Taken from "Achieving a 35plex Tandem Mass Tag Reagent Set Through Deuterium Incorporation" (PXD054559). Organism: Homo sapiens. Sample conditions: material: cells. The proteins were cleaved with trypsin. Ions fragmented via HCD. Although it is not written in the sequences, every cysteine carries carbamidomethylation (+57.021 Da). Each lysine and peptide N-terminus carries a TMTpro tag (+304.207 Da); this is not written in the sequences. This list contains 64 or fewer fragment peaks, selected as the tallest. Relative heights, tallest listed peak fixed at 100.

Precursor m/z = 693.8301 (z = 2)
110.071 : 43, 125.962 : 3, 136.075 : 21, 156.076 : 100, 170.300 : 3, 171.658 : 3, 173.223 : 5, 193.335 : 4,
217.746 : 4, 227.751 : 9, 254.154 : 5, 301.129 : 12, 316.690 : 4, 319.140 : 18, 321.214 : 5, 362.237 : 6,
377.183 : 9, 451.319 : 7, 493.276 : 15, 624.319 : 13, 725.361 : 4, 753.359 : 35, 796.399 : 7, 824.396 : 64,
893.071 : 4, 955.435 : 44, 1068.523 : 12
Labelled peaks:
* 156.076 = y1 +H
* 319.140 = y2 +Y
* 362.237 = b1 +G
* 493.276 = b2 +M
* 624.319 = b3 +M
* 753.359 = b4 +E
* 824.396 = b5 +A
* 955.435 = b6 +M
* 1068.523 = b7 +L
* 301.129 = y2-H2O
* 725.361 = a4
* 796.399 = a5
* 110.071 = imm H
* 136.075 = imm Y
Proposed peptides: {"GMMEAMLYH": "99%"}
Mods: only the fixed ones | Formula: C54[13C]7H96N12[15N]2O16S3 | Calculated mass: 1385.6466 Da | Bond coverage: 8 of 8 | Organism: Homo sapiens | Measured neutral mass: 1385.646 Da